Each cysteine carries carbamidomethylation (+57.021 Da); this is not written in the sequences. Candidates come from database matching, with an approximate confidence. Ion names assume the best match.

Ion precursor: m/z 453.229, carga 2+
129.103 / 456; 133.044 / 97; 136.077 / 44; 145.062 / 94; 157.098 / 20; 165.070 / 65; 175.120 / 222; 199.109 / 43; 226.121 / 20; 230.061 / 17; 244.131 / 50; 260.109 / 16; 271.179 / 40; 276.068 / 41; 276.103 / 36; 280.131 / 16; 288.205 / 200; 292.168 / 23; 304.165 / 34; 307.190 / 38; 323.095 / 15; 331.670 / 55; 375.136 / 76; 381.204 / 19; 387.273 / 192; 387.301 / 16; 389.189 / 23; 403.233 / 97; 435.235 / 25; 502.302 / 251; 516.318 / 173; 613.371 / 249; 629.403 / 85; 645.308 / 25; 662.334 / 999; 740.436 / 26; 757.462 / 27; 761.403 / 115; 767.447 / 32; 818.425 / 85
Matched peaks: y1 175.120, y2 288.205, y3 387.273, y4 502.302, y5 662.334, y5^2+ 331.670, y6 761.403, y6^2+ 381.204, y7 818.425, b2 145.062, b3 244.131, y2-NH3 271.179, y5-NH3 645.308, b3-H2O 226.121, GV-CO internal 129.103, GV internal 157.098, VC internal 260.109, CD internal 276.068, VCD internal 375.136, Imm-C(cam) 133.044
Peptide: SGVCDVIR
Confidence: secure, 99%
PTMs: only the fixed ones
Formula: C36H64N12O13S
Theoretical neutral mass: 904.4437 Da
Bond coverage: 7 of 7
Source protein: L-lactate dehydrogenase (LOC113506948, A0A5H1ZR53)
Position in protein: 330-337
Measured neutral mass: 904.443 Da
Order not shown by the fragments: none

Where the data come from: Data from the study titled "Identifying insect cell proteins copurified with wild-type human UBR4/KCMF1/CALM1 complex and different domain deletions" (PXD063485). Species sampled: Trichoplusia ni. Enzyme used for proteolysis: trypsin. The spectra come from Orbitrap Exploris 480, and fragmentation was by HCD.